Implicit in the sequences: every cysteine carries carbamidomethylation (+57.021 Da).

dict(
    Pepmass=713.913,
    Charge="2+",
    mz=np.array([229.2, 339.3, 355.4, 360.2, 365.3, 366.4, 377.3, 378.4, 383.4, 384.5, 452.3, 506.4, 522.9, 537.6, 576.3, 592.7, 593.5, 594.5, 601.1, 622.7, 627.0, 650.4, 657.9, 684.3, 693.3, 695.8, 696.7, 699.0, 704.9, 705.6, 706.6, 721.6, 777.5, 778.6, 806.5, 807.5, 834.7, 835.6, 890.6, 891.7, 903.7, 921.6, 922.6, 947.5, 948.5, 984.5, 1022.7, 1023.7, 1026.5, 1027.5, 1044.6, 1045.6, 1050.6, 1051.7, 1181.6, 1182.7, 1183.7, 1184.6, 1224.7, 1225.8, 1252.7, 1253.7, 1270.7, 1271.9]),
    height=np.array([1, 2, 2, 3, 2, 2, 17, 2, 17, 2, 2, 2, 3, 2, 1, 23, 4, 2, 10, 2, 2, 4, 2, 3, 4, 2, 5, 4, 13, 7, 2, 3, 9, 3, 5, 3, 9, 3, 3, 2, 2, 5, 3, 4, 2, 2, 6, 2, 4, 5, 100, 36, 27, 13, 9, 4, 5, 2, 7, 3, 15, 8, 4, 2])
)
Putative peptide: ILRPGLAISEMAR
ID confidence: 99%
Modifications: none | Calculated mass: 1425.8126 Da | Matched intensity: 77% | Cleavages seen: 11 of 12 | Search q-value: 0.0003 | Neutral mass: 1425.811 Da | Order not fixed by the main ion series: none
Explained peaks: 377.3 [y3], 506.4 [y4], 777.5 [y7], 890.6 [y8], 947.5 [y9], 1044.6 [y10], 522.9 [y10++], 601.1 [y11++], 383.4 [b3], 650.4 [b6], 721.6 [b7], 834.7 [b8], 921.6 [b9], 1050.6 [b10], 1181.6 [b11], 1252.7 [b12], 229.2 [y2-NH3], 360.2 [y3-NH3], 576.3 [y5-NH3], 1026.5 [y10-H2O], 1027.5 [y10-NH3], 1183.7 [y11-NH3], 365.3 [b3-H2O], 355.4 [a3], 1022.7 [a10], 704.9 [p-H2O++], 378.4 [y3 M+1], 384.5 [b3 M+1], 778.6 [y7 M+1], 835.6 [b8 M+1], 891.7 [y8 M+1], 922.6 [b9 M+1], 948.5 [y9 M+1], 1045.6 [y10 M+1], 1051.7 [b10 M+1], 1184.6 [y11-NH3 M+1], 1253.7 [b12 M+1]

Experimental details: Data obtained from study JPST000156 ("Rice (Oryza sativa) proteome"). The sample derives from Oryza sativa. Digestion enzyme: trypsin. Data were collected on LTQ Orbitrap. Fragment m/z values are accurate only to about 0.5.